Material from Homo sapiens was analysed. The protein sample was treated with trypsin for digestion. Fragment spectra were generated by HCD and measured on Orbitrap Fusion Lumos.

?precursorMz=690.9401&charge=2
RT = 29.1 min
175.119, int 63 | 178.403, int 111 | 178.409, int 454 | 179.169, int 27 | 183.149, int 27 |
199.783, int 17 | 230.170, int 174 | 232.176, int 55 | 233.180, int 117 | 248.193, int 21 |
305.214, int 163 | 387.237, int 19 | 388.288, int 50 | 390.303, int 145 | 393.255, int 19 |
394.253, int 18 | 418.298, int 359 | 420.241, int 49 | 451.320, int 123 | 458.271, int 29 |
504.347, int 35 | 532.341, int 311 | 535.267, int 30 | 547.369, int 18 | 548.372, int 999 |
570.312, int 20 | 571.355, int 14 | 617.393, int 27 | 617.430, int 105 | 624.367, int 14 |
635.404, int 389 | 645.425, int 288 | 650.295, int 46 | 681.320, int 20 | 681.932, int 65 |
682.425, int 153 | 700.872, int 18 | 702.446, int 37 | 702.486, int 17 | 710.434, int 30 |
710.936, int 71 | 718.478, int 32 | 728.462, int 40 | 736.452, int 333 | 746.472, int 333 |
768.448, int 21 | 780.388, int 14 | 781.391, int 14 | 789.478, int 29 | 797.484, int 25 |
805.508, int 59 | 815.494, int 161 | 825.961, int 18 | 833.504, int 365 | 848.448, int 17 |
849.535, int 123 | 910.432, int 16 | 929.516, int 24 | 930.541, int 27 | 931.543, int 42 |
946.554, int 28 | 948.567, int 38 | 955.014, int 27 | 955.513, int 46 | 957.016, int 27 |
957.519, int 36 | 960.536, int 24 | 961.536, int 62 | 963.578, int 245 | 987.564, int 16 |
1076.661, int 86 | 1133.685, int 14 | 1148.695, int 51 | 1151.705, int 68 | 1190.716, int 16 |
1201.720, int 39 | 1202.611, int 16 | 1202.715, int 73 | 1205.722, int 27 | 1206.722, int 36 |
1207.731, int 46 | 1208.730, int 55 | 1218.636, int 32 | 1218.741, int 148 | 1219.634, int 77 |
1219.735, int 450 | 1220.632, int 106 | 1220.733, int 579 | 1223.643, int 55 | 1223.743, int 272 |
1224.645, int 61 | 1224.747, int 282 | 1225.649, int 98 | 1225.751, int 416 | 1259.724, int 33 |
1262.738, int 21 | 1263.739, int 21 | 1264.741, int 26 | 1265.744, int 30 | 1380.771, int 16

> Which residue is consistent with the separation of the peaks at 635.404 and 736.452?
The interval measures 101.048 and matches threonine (T), residue mass 101.048.

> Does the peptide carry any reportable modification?
Yes, the peptide is modified: a TMTpro tag on the N-terminus and a TMTpro tag on K7.

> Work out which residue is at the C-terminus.
Lysine, K.

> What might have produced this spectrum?
- [TMTpro]-LNLTSPK[TMTpro], probability 99%

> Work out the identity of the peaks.
451.320: y1 | 548.372: y2 | 635.404: y3 | 736.452: y4 | 849.535: y5 | 963.578: y6 | 418.298: b1 | 532.341: b2 | 645.425: b3 | 746.472: b4 | 833.504: b5 | 617.393: y3-H2O | 946.554: y6-NH3 | 728.462: b4-H2O | 815.494: b5-H2O | 390.303: a1 | 504.347: a2 | 617.430: a3 | 718.478: a4 | 805.508: a5 | 681.932: precursor-H2O++ | 682.425: precursor-NH3++ | 305.214: tag ion